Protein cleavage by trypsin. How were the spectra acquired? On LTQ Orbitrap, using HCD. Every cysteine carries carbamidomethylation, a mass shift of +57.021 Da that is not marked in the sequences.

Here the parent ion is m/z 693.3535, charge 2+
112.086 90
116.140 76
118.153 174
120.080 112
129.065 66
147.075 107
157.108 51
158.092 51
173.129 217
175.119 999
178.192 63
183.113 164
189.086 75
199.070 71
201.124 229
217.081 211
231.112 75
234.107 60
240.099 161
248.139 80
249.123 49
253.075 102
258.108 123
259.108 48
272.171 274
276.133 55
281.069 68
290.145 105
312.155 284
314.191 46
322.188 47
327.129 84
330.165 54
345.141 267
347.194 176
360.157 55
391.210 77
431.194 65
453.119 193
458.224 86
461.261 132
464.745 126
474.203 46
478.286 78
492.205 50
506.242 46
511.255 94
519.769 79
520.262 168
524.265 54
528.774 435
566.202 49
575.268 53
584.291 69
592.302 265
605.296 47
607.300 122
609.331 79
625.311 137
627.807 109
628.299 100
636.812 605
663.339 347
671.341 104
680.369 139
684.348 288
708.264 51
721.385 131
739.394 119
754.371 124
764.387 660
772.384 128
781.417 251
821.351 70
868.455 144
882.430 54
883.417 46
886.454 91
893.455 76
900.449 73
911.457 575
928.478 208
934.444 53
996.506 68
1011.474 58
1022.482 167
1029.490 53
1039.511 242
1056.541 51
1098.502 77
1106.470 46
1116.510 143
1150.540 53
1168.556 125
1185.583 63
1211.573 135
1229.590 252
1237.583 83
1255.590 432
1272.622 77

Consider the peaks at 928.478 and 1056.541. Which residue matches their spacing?
The peaks are 128.063 apart, matching glutamine (Q) with residue mass 128.059.

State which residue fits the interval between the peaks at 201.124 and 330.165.
A difference of 129.041 is observed; it matches glutamate (E), residue mass 129.043.

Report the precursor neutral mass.
1384.692 Da, obtained as 2 × (m/z − 1.00728).

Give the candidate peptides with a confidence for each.
ISEQFTAMFRR
Probability: 99%

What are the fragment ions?
112.086 Imm-R-NH3 | 120.080 Imm-F | 157.108 y1-H2O+ | 158.092 y1-NH3+ | 173.129 a2+ | 175.119 y1+ | 183.113 b2-H2O+ | 189.086 int(SE-CO) | 199.070 int(SE-H2O) | 201.124 b2+ | 217.081 int(SE) | 231.112 int(FT-H2O) | 240.099 int(EQ-H2O) | 248.139 int(QF-CO) | 249.123 int(FT) | 258.108 int(EQ) | 276.133 int(QF) | 312.155 b3-H2O+ | 314.191 y2-NH3+ | 327.129 int(SEQ-H2O) | 330.165 b3+ | 345.141 int(SEQ) | 391.210 y6++ | 458.224 b4+ | 461.261 y3-NH3+ | 464.745 y7++ | 478.286 y3+ | 519.769 y8-H2O++ | 520.262 y8-NH3++ | 528.774 y8++ | 584.291 y9-H2O++ | 592.302 y4-NH3+ | 605.296 b5+ | 609.331 y4+ | 627.807 y10-H2O++ | 628.299 y10-NH3++ | 636.812 y10++ | 663.339 y5-NH3+ | 680.369 y5+ | 684.348 p-H2O++ | 764.387 y6-NH3+ | 781.417 y6+ | 911.457 y7-NH3+ | 928.478 y7+ | 1039.511 y8-NH3+ | 1056.541 y8+ | 1168.556 y9-NH3+ | 1185.583 y9+ | 1211.573 b10+ | 1255.590 y10-NH3+ | 1272.622 y10+

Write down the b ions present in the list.
b2, b3, b4, b5 and b10.

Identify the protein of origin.
Tubulin beta-3 chain (Tubb3, Q9ERD7), residues 381 to 391; number of other genes with the same peptide: 5.

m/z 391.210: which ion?
m/z 391.210 represents y6++, namely the last 6 residues (TAMFRR), charge 2+.